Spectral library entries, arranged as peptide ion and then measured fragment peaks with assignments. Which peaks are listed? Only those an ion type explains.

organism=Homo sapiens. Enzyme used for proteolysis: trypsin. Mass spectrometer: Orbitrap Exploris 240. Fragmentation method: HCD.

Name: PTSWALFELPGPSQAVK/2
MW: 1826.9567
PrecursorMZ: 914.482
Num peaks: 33
159.093 5 imm(W)
171.112 12 a2
181.097 7 b2-H2O
185.129 4 int AL
199.108 8 b2
243.135 7 int EL
246.125 3 int SW-CO
268.129 19 b3-H2O
274.120 4 int SW
286.140 10 b3
327.145 3 int SWA-H2O
339.167 3 int PGPS
345.156 7 int SWA
444.223 7 a4
467.224 6 int PGPSQ
472.220 9 b4
515.263 11 a5
525.247 9 b5-H2O
543.258 12 b5
628.347 7 a6
629.358 9 y6
638.332 8 b6-H2O
656.338 10 b6
686.385 8 y7
765.418 6 y8-H2O
783.436 100 y8
803.411 3 b7
896.522 21 y9
932.450 7 b8
1025.571 13 y10
1045.530 5 b9
1172.627 32 y11
1285.718 21 y12
Confidence: 99%